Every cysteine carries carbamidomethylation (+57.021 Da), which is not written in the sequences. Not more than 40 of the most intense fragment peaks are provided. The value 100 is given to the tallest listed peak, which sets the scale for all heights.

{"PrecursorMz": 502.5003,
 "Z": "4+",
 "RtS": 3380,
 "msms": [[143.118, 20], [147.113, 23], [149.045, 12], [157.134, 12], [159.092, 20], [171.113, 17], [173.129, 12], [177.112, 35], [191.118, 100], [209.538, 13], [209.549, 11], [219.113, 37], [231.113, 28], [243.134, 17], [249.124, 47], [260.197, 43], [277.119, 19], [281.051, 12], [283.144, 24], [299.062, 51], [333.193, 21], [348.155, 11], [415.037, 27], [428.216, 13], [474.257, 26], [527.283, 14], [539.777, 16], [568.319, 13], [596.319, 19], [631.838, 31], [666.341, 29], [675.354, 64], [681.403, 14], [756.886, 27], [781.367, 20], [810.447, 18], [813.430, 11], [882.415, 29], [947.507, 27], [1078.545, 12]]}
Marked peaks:
191.12 → a(2)
675.35 → y(12)^2
249.12 → int FE-CO
260.20 → y(2)
219.11 → b(2)
631.84 → y(11)^2
756.89 → y(13)^2
947.51 → y(8)
474.26 → y(8)^2
147.11 → y(1)
143.12 → int LG-CO
596.32 → y(10)^2
277.12 → int FE
810.45 → y(7)
171.11 → int LG
243.13 → int EL
539.78 → y(9)^2
681.40 → y(6)
568.32 → y(5)
1078.55 → y(9)
348.16 → b(3)
Candidates:
* AFEFYSALMHELGHNLK (near certain, 99%)
Mods: none
Calculated mass: 2005.9720 Da
Mass error: +0.0 ppm
Protein: VOC family protein (E6A55_21260, A0AAE5ZI24)
Residues: 15-31
Organism: Cupriavidus necator
Neutral mass: 2005.972 Da
Order not fixed by the main ion series: A1-F2, G13-N15

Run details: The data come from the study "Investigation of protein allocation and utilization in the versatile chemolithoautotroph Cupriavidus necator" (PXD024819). Source organism: Cupriavidus necator H16. Sample conditions: strain: H16 (DSM 428); genome: GCA_000009285.2; material: whole cells; setting: chemostat steady state; medium: minimal medium, ammonium limitation (fructose carbon source); dilution rate: 0.25 per hour. The peptides result from digestion with trypsin. Fragmentation by HCD; spectra measured on Q Exactive HF.